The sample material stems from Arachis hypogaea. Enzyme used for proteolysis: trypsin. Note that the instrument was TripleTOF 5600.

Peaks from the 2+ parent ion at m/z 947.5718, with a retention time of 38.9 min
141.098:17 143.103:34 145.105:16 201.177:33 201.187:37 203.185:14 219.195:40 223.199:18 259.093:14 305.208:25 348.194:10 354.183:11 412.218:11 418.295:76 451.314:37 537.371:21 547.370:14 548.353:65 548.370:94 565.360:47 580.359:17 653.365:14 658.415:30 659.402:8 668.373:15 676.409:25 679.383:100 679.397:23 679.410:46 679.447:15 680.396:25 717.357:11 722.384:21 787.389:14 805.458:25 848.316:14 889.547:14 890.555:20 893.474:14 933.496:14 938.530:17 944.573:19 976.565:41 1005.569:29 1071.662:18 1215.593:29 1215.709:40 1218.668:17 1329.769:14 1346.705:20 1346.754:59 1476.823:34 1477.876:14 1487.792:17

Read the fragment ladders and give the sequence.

The neutral mass is 1893.129 Da for the 2+ precursor at m/z 947.5718.

Reading the y ions from the C-terminus, with water plus a proton (19.018) as the start:
y1 451.314: +432.296 = K(+304.21)
y2 548.370: +97.056 = P
y4 805.458: +257.088 = perhaps C(+57.02) + P, or E + Q (order unknown)
y6 1005.569: +200.111 = perhaps L/I + S, or T + V (order unknown)
y8 1215.709: +210.140 = perhaps L/I + P (order unknown)
y9 1329.769: +114.060 = N
y10 1476.823: +147.054 = F
Last y ion to whole peptide (MH+): 417.31 = L/I with the terminal +304.21

For the b series, read from the N-terminus and start from a proton (1.007):
b1 418.295: +417.288 = L/I with the terminal +304.21
b2 565.360: +147.065 = F
b3 679.410: +114.050 = N
b5 889.547: +210.137 = perhaps L/I + P (order unknown)
b6 976.565: +87.018 = S
b? 1346.754: +370.189 = a gap that this step does not resolve
Taking water and the last b ion from MH+ leaves 529.37 = perhaps K(+304.21) + P (order unknown)

Given the precursor mass, the b ion at 976.565 and the y ion at 805.458 break bonds that are 113.12 apart: L/I

So far the sequence reads (itraq8)-LFN[210.137 Da]SL[257.088 Da]PK(itraq8), with masses in place of the unread parts. Mass does not tell L from I, so L stands for either.

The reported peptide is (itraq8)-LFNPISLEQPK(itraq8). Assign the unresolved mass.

210.137 = PI (calculated 210.137)
257.088 = EQ (calculated 257.101)
Total: 1893.119 Da calculated, 1893.129 Da from the precursor.

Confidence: very strong, 99%
Labelled peaks:
- tag ion, 305.208
- int. NPIS, 412.218
- b1, 418.295
- y1, 451.314
- a2, 537.371
- y2, 548.370
- b2, 565.360
- y3-H2O, 658.415
- y3-NH3, 659.402
- b3, 679.410
- y4, 805.458
- b5, 889.547
- b6, 976.565
- y6, 1005.569
- b7-H2O, 1071.662
- y8, 1215.709
- y9, 1329.769
- b9, 1346.754
- y10, 1476.823